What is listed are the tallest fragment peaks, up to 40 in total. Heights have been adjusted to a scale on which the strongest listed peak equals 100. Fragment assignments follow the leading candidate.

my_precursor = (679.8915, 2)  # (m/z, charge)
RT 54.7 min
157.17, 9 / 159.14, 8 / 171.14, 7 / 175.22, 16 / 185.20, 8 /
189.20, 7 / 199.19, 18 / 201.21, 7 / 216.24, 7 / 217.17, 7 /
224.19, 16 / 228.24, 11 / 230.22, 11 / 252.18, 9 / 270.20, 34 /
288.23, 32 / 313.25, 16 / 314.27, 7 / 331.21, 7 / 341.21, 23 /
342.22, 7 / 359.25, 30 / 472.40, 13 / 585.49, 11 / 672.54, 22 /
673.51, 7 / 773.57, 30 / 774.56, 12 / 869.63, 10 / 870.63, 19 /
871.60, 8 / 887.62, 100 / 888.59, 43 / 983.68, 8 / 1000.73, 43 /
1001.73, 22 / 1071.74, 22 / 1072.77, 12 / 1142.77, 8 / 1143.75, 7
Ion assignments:
175.22 → y1 +R
585.49 → y5
672.54 → y6 +S
773.57 → y7 +T
887.62 → y8 +N
1000.73 → y9 +I
1071.74 → y10 +A
1142.77 → y11 +A
217.17 → b2 +ES
157.17 → y1-18
869.63 → y8-18
870.63 → y8-17
199.19 → b2-18
341.21 → b4-18
189.20 → a2
331.21 → a4
270.20 → b3-18 or y2-18
288.23 → b3 or y2
359.25 → b4 or y3
472.40 → y4 or b5
673.51 → y6 isotope
774.56 → y7 isotope
871.60 → y8-17 isotope
888.59 → y8 isotope
1001.73 → y9 isotope
1072.77 → y10 isotope
1143.75 → y11 isotope
Proposed sequence: ESAAINTSLLALR (99%)
Modifications: none
Calculated monoisotopic mass: 1357.7565 Da
Intensity explained: 82%
Stretches of unproven order: E1-S2, L9-L12

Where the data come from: Species: Trypanosoma brucei. Sample conditions: strain: procyclic form 29-13; material: mitochondrial extract; extract: streptavidin pulldown of biotinylated proteins; genotype: parental (no TurboID). The proteins had been digested by trypsin. Measured on Orbitrap Fusion Lumos (HCD). Fragment m/z values are accurate only to about 0.5.